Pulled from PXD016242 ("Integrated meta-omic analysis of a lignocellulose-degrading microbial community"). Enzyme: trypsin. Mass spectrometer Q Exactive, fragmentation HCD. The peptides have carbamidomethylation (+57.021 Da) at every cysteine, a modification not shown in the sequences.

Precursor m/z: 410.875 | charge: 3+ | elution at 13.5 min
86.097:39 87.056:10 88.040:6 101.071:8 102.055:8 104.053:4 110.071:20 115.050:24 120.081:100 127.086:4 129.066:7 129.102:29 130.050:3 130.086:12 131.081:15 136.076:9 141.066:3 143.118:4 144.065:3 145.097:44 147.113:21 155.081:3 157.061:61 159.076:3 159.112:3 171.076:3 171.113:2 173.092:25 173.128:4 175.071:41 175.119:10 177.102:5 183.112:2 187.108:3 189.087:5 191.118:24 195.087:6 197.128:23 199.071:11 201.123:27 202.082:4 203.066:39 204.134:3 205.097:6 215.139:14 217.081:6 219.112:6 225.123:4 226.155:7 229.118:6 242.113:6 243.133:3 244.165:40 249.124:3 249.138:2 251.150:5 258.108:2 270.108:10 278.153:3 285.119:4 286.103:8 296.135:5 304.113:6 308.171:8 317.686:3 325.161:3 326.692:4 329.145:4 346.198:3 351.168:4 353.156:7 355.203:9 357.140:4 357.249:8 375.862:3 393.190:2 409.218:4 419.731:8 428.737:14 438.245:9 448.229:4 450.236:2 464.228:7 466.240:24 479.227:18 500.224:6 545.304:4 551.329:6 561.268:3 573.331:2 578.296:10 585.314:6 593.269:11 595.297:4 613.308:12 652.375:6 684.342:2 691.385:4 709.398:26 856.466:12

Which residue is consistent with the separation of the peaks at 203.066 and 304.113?
The residue matching the gap of 101.047 is threonine (T), residue mass 101.048.

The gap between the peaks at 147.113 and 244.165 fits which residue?
The observed gap, 97.052, agrees with the residue mass of proline (P), 97.053.

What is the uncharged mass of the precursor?
1229.603 Da, which is the difference m/z − 1.00728 multiplied by 3.

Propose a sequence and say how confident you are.
SDTAFGTGHLPK 0.99

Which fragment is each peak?
120.081 imm(F), 175.071 a2, 244.165 y2, 203.066 b2, 86.097 imm(L/I), 129.102 y1-H2O, 709.398 y7, 147.113 y1, 110.071 imm(H), 428.737 y8^2, 130.086 y1-NH3, 856.466 y8, 355.203 y7^2, 286.103 b3-H2O, 357.249 y3, 308.171 internal GHL, 419.731 y8-H2O^2, 226.155 y2-H2O, 353.156 internal GTGH, 88.040 imm(D), 304.113 b3, 551.329 y5, 652.375 y6, 296.135 internal TGH, 326.692 y6^2, 409.218 internal TGHL, 357.140 b4-H2O, 691.385 y7-H2O, 346.198 y7-H2O^2, 317.686 y6-H2O^2

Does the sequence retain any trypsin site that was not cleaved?
Missed sites: 0.